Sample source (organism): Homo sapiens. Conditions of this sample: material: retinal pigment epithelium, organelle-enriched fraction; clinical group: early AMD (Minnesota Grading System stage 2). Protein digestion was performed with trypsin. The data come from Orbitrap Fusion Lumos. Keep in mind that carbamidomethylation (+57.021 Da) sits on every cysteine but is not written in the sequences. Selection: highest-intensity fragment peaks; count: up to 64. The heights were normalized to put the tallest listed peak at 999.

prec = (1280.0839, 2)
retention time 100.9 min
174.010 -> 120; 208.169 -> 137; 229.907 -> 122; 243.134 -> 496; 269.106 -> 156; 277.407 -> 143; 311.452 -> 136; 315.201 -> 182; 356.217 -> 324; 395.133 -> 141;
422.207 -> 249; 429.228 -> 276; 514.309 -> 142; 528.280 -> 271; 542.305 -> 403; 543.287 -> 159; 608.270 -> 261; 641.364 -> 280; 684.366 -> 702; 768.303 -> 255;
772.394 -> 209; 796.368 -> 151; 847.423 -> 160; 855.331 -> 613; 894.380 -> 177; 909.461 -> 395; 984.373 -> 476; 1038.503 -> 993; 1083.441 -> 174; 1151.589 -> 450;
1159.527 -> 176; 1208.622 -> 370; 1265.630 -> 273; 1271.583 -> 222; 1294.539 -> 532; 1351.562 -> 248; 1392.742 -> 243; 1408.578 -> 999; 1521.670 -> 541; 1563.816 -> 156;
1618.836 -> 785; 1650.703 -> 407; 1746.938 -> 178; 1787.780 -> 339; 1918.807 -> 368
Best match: IEIWVMHEIGGPNVESCGEGSMK
Est. probability: 0.99
Formula: C109H171N29O36S3
Share of listed intensity explained: 69%
Bond coverage: 15 of 22
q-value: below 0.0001
Organism: Homo sapiens
Observed mass: 2558.153 Da
Fragment ions:
174.010 -> 120 ?; 208.169 -> 137 ?; 229.907 -> 122 ?; 243.134 -> 496 b2; 269.106 -> 156 int. MH; 277.407 -> 143 ?; 311.452 -> 136 ?; 315.201 -> 182 ?; 356.217 -> 324 b3; 395.133 -> 141 ?;
422.207 -> 249 y4; 429.228 -> 276 ?; 514.309 -> 142 ?; 528.280 -> 271 int. EIWV; 542.305 -> 403 ?; 543.287 -> 159 ?; 608.270 -> 261 y6; 641.364 -> 280 b5; 684.366 -> 702 ?; 768.303 -> 255 y7;
772.394 -> 209 b6; 796.368 -> 151 ?; 847.423 -> 160 ?; 855.331 -> 613 y8; 894.380 -> 177 y17²⁺; 909.461 -> 395 b7; 984.373 -> 476 y9; 1038.503 -> 993 b8; 1083.441 -> 174 y10; 1151.589 -> 450 b9;
1159.527 -> 176 ?; 1208.622 -> 370 b10; 1265.630 -> 273 b11; 1271.583 -> 222 prec-NH3²⁺; 1294.539 -> 532 y12; 1351.562 -> 248 y13; 1392.742 -> 243 ?; 1408.578 -> 999 y14; 1521.670 -> 541 y15; 1563.816 -> 156 ?;
1618.836 -> 785 ?; 1650.703 -> 407 y16; 1746.938 -> 178 ?; 1787.780 -> 339 y17; 1918.807 -> 368 y18